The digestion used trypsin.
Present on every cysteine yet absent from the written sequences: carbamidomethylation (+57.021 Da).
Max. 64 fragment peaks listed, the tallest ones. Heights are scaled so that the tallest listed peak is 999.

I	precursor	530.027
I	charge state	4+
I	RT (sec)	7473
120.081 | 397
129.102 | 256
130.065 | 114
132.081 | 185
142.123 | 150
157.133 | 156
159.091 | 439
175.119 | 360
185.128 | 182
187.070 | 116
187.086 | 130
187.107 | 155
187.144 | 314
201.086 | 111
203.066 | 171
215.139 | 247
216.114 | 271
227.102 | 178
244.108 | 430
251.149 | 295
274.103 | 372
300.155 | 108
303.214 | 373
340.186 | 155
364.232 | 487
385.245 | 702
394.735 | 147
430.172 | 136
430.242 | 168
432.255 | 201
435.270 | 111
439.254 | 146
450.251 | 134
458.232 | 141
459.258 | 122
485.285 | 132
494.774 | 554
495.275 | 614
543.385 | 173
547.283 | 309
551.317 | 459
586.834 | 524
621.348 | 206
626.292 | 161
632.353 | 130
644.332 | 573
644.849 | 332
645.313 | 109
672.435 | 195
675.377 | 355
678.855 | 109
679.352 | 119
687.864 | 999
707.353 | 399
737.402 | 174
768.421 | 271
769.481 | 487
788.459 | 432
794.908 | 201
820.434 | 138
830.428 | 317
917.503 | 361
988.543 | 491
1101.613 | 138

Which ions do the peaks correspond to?
m/z 175.119: y1+
m/z 303.214: y2+
m/z 432.255: y3+
m/z 547.283: y4+
m/z 675.377: y5+
m/z 788.459: y6+
m/z 394.735: y6++
m/z 917.503: y7+
m/z 459.258: y7++
m/z 988.543: y8+
m/z 494.774: y8++
m/z 1101.613: y9+
m/z 551.317: y9++
m/z 586.834: y10++
m/z 687.864: y12++
m/z 737.402: y13++
m/z 794.908: y14++
m/z 830.428: y15++
m/z 215.139: b2+
m/z 450.251: y7-H2O++
m/z 678.855: y12-H2O++
m/z 679.352: y12-NH3++
m/z 626.292: b6-H2O+
m/z 187.144: a2+
m/z 157.133: int(AL-CO)
m/z 185.128: int(AL)
m/z 187.070: int(AD)
m/z 187.107: int(VS)
m/z 201.086: int(AE)
m/z 203.066: int(SD)
m/z 216.114: int(GW-CO)
m/z 244.108: int(GW)
m/z 274.103: int(SDA)
m/z 300.155: int(DAL)
m/z 430.172: int(GWAD)
m/z 159.091: imm(W)
m/z 495.275: y8++ isotope

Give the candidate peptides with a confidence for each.
1. LTGWADVSDALAELKDEKR (near certain)

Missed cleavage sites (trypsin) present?
2, C-terminal to K15 and K18.

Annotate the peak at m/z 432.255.
The ion at m/z 432.255 is y3+, corresponding to the last 3 residues (EKR), charge 1+.

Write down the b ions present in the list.
b2.